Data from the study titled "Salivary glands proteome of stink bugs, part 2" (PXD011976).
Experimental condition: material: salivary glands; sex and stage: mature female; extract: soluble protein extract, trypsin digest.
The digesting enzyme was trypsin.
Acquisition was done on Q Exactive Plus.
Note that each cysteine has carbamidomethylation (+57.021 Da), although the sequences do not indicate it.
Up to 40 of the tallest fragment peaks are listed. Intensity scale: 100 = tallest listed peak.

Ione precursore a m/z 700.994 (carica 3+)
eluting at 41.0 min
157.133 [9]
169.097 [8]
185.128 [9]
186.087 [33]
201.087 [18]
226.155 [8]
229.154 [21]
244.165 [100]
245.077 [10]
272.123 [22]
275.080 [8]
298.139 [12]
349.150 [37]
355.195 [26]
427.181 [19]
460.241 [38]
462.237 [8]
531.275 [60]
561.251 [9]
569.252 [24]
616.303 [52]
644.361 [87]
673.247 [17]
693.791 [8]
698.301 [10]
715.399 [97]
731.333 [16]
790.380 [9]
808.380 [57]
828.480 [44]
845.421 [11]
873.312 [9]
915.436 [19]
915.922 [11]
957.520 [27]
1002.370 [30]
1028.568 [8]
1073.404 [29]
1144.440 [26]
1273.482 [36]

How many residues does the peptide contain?
It has 20 residues.

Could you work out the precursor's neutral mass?
2099.960 Da, found by subtracting 1.00728 from the m/z and multiplying the difference by 3.

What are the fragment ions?
157.133 -> internal LA-CO | 169.097 -> internal PA | 185.128 -> internal LA | 201.087 -> internal AE | 226.155 -> y2-H2O | 244.165 -> y2 | 245.077 -> internal DE | 272.123 -> b3 | 298.139 -> internal AEP | 355.195 -> y3-H2O | 427.181 -> internal EPAE | 460.241 -> y4 | 531.275 -> y5 | 569.252 -> b6 | 644.361 -> y6 | 673.247 -> internal PAEEMD | 698.301 -> b7 | 715.399 -> y7 | 828.480 -> y8 | 915.436 -> y17²⁺ | 957.520 -> y9 | 1028.568 -> y10 | 1073.404 -> b10 | 1144.440 -> b11 | 1273.482 -> b12

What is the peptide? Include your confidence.
AAEPAEEMDEAELALASEPK
Probability correct: 0.99
Alternatives: none

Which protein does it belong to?
Elongation factor 1-gamma (NEZAVI_LOCUS11495, A0A9P0MRW8), residues 244 to 263.

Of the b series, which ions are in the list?
b3, b6, b7, b10, b11 and b12.

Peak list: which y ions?
y2, y4, y5, y6, y7, y8, y9, y10 and y17.

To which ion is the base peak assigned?
m/z 244.165 is labelled y2, which refers to the last 2 residues (PK), charge 1+.